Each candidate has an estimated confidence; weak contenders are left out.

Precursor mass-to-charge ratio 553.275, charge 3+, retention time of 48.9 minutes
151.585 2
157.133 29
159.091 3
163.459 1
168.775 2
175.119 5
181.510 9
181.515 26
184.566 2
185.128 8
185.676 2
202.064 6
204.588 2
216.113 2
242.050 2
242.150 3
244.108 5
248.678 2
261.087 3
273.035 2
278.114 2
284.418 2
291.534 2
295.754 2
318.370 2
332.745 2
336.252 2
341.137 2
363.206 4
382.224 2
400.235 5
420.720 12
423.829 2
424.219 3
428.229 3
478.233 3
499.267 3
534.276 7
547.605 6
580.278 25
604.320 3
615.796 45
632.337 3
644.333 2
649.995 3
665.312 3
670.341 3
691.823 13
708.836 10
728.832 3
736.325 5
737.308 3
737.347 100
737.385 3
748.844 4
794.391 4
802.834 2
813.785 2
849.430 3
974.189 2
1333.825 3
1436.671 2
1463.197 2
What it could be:
1) ALGWAGFDDRAPPER	99%
Modifications: none
Formula: C74H108N22O22
Matched intensity: 62%
Measured neutral mass: 1656.803 Da
Marked peaks: y(1) 175.119 | y(6)(2+) 363.206 | y(7)(2+) 420.720 | y(8)(2+) 478.233 | y(10)(2+) 580.278 | y(11)(2+) 615.796 | y(12)(2+) 708.836 | y(13)(2+) 737.347 | b(2) 185.128 | b(3) 242.150 | b(4) 428.229 | b(5) 499.267 | y(13)-17(2+) 728.832 | a(2) 157.133 | a(4) 400.235 | internal GW-28 216.113 | internal GW 244.108 | W immonium 159.091

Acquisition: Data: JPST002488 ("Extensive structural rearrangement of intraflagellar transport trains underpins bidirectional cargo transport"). The sample comes from Chlamydomonas reinhardtii. Deciliated cilia cross-linked in situ with 1 mM DSSO, acetone precipitated, reduced, alkylated, digested with trypsin/LysC, C18 desalted, fractionated by Superdex 30 size exclusion chromatography; Orbitrap Eclipse LC-MS with FAIMS at several compensation voltages. Conditions of this sample: strain: CC-4422 (dhc1b-3, mt+); genotype: dhc1b-3 temperature-sensitive dynein-2 heavy chain mutant; material: cilia; treatment: 34 °C for 10 hours, in situ DSSO cross-linking; medium: Tris-acetate-phosphate (TAP); extract: DSSO cross-linked peptides, size exclusion chromatography fraction; fraction: SEC B12. Protease: trypsin. Source instrument: Orbitrap Eclipse.